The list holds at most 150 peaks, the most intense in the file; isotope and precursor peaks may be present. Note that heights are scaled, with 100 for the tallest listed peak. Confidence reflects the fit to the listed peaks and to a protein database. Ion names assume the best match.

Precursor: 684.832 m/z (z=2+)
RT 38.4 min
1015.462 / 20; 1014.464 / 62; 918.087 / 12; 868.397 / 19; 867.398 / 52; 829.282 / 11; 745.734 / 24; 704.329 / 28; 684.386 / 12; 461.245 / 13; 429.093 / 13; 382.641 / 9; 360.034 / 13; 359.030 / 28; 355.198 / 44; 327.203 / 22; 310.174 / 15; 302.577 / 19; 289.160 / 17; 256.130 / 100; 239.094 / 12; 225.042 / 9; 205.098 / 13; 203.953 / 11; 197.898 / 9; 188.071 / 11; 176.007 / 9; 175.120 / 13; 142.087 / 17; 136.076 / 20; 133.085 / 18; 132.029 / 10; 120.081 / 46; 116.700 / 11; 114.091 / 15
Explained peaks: [(175.12, "y1"), (289.16, "y3"), (461.25, "y5"), (704.33, "y7"), (867.40, "y8"), (1014.46, "y9"), (142.09, "b1"), (256.13, "b2"), (355.20, "b3"), (114.09, "a1"), (327.20, "a3"), (120.08, "imm. F"), (136.08, "imm. Y"), (868.40, "y8 iso1"), (1015.46, "y9 iso1")]
First choice: [+27.9949]-INVFYNEATGGR [85%]
PTMs: formylation on the N-terminus
Calculated monoisotopic mass: 1367.6470 Da
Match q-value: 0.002
Order not fixed by the main ion series: N6-E7, A8-T9

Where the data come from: Sample: Toxoplasma gondii RH. Conditions of this sample: strain: RH TIR1; material: tachyzoites grown in human foreskin fibroblasts; genotype: VMP1 auxin-inducible degron, HA-tagged; treatment: no auxin (IAA); time: 48 h post-infection; extract: anti-HA immunoprecipitate. The proteins had been digested by trypsin. Fragmentation: HCD; instrument: Q Exactive HF.